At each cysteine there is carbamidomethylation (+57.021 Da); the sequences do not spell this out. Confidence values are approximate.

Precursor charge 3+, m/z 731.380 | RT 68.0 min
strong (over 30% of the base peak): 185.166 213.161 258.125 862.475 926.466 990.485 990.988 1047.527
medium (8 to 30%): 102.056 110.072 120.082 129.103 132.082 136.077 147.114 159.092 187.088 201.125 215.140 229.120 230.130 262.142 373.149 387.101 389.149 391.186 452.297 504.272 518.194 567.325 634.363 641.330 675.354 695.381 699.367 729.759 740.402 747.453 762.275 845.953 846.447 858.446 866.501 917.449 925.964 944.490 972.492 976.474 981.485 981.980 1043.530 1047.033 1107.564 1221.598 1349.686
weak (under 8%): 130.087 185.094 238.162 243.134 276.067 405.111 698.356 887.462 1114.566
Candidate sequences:
#1 VLECDIIKNYGFVHIEDK, confident, 99%
Mods: only the fixed ones
Formula: C99H154N24O30S
Calculated monoisotopic mass: 2191.0983 Da
Precursor neutral mass: 2191.118 Da
Identified fragments:
185.166: a2
990.988: y16^2+ iso1
213.161: b2
990.485: y16^2+
926.466: y8-H2O
1047.527: y17^2+ iso1
136.077: immonium Y
120.082: immonium F
641.330: y5
925.964: y15^2+
187.088: y3-H2O^2+
944.490: y8
1047.033: y17^2+
129.103: y1-H2O
981.980: y16-NH3^2+
110.072: immonium H
102.056: immonium E
1221.598: y10
981.485: y16-H2O^2+
740.402: y6
504.272: y4
262.142: y2
518.194: internal LECD
147.114: y1
1349.686: y11
917.449: y15-NH3^2+
846.447: y14^2+ iso1
675.354: y11^2+
391.186: y3
201.125: internal DI-CO
387.101: internal ECD-H2O
389.149: internal CDI
229.120: internal DI
845.953: y14^2+
215.140: internal LE-CO
1107.564: y9
405.111: internal ECD
698.356: y17^3+
130.087: y1-NH3
887.462: y7
243.134: internal LE
276.067: internal CD

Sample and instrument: Derived from Homo sapiens. Experimental condition: extract: whole proteome; method: triplex SILAC (light/medium/heavy), basic reversed-phase fractionation, Q Exactive; silac mix: light DMSO, medium lenalidomide 1 uM, heavy lenalidomide 10 uM; fraction: 16. Protein digestion was performed with trypsin. The peptide ions were fragmented by HCD.